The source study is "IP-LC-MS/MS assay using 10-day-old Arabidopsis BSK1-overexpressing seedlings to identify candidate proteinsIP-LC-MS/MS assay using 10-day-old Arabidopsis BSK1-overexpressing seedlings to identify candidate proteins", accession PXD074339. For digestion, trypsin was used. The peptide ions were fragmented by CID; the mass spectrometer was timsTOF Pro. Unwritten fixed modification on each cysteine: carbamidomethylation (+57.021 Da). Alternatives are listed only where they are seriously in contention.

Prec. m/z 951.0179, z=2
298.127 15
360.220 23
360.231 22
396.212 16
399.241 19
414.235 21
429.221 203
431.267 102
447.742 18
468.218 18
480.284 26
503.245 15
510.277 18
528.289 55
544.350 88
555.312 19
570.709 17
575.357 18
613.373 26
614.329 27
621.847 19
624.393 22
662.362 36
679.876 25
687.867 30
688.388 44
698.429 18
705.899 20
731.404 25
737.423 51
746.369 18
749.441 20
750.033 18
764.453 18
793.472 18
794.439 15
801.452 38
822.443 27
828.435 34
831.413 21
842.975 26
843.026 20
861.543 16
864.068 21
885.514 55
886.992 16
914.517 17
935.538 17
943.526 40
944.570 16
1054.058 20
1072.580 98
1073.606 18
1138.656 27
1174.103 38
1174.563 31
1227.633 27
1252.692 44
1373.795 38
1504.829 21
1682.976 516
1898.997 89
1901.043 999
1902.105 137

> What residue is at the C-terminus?
Lysine, symbol K.

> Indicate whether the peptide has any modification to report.
None to report.

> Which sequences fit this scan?
MSPLVSTLHLYDIANVK (confidence 0.99)

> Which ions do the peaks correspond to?
298.127 b(3)-H2O+ | 360.220 y(3)+ | 414.235 y(4)-NH3+ | 429.221 b(4)+ | 431.267 y(4)+ | 510.277 b(5)-H2O+ | 528.289 b(5)+ | 544.350 y(5)+ | 621.847 b(11)++ | 793.472 y(14)++ | 822.443 y(7)+ | 828.435 b(15)++ | 885.514 y(16)++ | 935.538 y(8)+ | 1072.580 y(9)+ | 1682.976 y(15)+ | 1901.043 parent+